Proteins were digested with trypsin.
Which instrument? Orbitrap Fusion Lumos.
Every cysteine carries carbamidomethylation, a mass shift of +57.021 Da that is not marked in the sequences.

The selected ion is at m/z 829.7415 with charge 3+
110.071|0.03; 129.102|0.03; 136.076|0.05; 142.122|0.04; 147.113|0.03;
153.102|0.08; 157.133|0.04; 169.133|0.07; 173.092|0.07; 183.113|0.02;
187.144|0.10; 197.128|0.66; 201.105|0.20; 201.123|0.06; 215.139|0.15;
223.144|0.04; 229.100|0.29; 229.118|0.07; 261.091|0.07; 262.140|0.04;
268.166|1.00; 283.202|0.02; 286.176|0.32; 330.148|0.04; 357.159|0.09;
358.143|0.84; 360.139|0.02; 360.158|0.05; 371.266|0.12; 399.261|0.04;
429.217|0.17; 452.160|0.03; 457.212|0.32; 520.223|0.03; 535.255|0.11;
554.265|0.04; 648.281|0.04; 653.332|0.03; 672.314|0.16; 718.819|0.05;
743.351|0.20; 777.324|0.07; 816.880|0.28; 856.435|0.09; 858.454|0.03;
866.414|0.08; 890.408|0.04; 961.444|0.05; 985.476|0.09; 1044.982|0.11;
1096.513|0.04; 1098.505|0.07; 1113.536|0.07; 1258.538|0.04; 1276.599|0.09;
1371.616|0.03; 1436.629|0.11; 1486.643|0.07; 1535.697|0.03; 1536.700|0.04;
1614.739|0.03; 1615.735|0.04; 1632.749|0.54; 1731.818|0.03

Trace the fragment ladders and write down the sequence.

Converting the precursor at m/z 829.7415 (3+) to neutral mass gives 2486.203 Da.

With water plus a proton (19.018) as the starting point, the y ladder from the C-terminus reads:
y1 147.113: +128.095 = K
y2 262.140: +115.027 = D
y4 535.255: +273.115 = a gap that could be C(+57.02) + L/I, or S + W
y5 672.314: +137.059 = H
y6 743.351: +71.037 = A
y7 856.435: +113.084 = L/I
y8 985.476: +129.041 = E
y9 1113.536: +128.060 = Q
y10 1276.599: +163.063 = Y
y11 1436.629: +160.030 = C(+57.02)
y12 1535.697: +99.068 = V
y13 1632.749: +97.052 = P
y14 1731.818: +99.069 = V
Taking the last y ion from MH+ leaves 755.39 = a gap (residues unknown)

We read the b series from the N-terminus, starting from a proton (1.007):
b2 215.139: +214.132 = a gap that could be L/I + T
b3 286.176: +71.037 = A
b4 399.261: +113.085 = L/I

Given the precursor mass, the b ion at 399.261 and the y ion at 1731.818 break bonds that are 357.14 apart: a gap (residues unknown)

From these steps alone: [214.132 Da]AL[357.14 Da]VPVCYQELAH[273.115 Da]DK. Read L as L or I.

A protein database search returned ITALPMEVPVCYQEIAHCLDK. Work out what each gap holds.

IT weighs 214.132, for the gap of 214.132.
PME weighs 357.136, for the gap of 357.14.
C[Carbamidomethyl]L weighs 273.115, for the gap of 273.115.
The peptide's calculated mass is 2486.201 Da.

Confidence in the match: almost certain
Marked peaks:
110.071,H immonium
129.102,y1-H2O
136.076,Y immonium
147.113,y1
173.092,int TA
187.144,a2
197.128,b2-H2O
201.105,int PM-CO
201.123,int EV-CO
215.139,b2
229.100,int PM
229.118,int EV
261.091,int ME
262.140,y2
268.166,b3-H2O
286.176,b3
357.159,int PVC
358.143,int PME
360.158,int MEV
371.266,a4
399.261,b4
452.160,int CYQ
457.212,int PMEV
520.223,int PVCY
535.255,y4
554.265,int PMEVP
648.281,int PVCYQ
653.332,int PMEVPV
672.314,y5
718.819,y11^2
743.351,y6
777.324,int PVCYQE
816.880,y13^2
856.435,y7
866.414,y14^2
985.476,y8
1044.982,y17^2
1096.513,y9-NH3
1113.536,y9
1276.599,y10
1436.629,y11
1535.697,y12
1536.700,y12 isotope
1615.735,y13-NH3
1632.749,y13
1731.818,y14